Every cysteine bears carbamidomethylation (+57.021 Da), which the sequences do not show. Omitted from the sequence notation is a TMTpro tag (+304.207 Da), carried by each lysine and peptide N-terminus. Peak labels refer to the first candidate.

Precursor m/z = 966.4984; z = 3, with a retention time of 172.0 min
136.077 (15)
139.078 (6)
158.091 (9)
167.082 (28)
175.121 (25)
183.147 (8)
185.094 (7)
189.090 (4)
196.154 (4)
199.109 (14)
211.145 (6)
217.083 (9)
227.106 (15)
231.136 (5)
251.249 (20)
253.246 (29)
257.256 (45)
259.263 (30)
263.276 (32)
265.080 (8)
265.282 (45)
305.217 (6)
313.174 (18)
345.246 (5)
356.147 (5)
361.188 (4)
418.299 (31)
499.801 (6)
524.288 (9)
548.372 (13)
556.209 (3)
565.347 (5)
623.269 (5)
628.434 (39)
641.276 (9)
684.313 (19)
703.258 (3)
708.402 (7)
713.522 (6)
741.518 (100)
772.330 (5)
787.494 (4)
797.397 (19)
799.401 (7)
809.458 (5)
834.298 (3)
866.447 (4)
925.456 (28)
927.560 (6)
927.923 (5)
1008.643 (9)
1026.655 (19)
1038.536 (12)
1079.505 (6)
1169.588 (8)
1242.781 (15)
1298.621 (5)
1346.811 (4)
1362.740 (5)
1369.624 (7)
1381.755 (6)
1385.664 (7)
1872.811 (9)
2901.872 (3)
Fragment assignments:
y1 +R 175.121
y4 +SYV 524.288
y5 +C 684.313
y6 +L 797.397
y7 +Q 925.456
y8 +L 1038.536
y9 +M 1169.588
y10 +E 1298.621
y11 +S 1385.664
b1 +I 418.299
b3 +PL 628.434
b4 +I 741.518
b7 +PST 1026.655
y1-NH3 158.091
b7-H2O 1008.643
a4 713.522
internal PS-H2O 167.082
internal PS 185.094
internal TP 199.109
internal PL 211.145
internal SE 217.083
internal PEE 356.147
internal PSTPEE 641.276
internal PEEMSE 703.258
imm(Y) 136.077
whole tag 305.217
Shortlist:
* IPLIPSTPEEMSEMLQLCSYVR - 0.99
Calculated mass: 2896.4709 Da
Cleavages seen: 13 of 21
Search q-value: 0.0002
Precursor neutral mass: 2896.473 Da
Order taken from the database: P2-L3, P5-T7, P8-M11, S19-V21

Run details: Organism(s): Cricetulus griseus. Conditions of this sample: run type: fraction series; strain: CHO-K1 GS; material: cells; extract: tryptic peptides, high pH reversed-phase fraction; fraction: fraction 4. Enzyme used for proteolysis: trypsin. Instrument: timsTOF Pro.